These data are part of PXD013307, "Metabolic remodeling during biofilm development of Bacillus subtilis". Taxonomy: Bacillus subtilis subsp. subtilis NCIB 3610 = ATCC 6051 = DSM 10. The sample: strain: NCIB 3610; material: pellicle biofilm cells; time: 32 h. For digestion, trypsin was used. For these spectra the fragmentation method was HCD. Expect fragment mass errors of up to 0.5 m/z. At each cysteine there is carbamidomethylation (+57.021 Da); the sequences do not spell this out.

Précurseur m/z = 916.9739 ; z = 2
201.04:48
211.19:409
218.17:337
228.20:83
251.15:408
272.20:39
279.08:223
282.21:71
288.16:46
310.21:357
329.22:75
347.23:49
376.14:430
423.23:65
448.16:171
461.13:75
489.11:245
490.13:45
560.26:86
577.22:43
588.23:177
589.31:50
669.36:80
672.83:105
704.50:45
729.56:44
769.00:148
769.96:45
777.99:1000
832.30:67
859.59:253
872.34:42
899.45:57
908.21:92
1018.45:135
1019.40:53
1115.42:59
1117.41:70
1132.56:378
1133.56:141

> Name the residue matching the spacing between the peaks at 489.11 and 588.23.
The interval measures 99.12 and matches valine (V), residue mass 99.07.

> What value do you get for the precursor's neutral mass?
(m/z − 1.00728) × 2 = 1831.933 Da.

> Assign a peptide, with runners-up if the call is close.
DYPLVINGERVETEAK
Posterior probability: 99%

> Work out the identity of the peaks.
y(2)-NH3	201.04
y(2)	218.17
a(2)	251.15
b(2)	279.08
y(3)-H2O	329.22
y(3)	347.23
b(3)	376.14
y(4)	448.16
a(4)	461.13
b(4)	489.11
b(4) 13C	490.13
a(5)	560.26
y(5)	577.22
b(5)	588.23
b(5) 13C	589.31
y(12)++	672.83
y(13)++	729.56
y(14)-H2O++	769.00
y(14)++	777.99
y(7)	832.30
y(15)++	859.59
b(8)	872.34
p-H2O++	908.21
y(9)	1018.45
y(9) 13C	1019.40
y(10)-NH3	1115.42
y(10)	1132.56
y(10) 13C	1133.56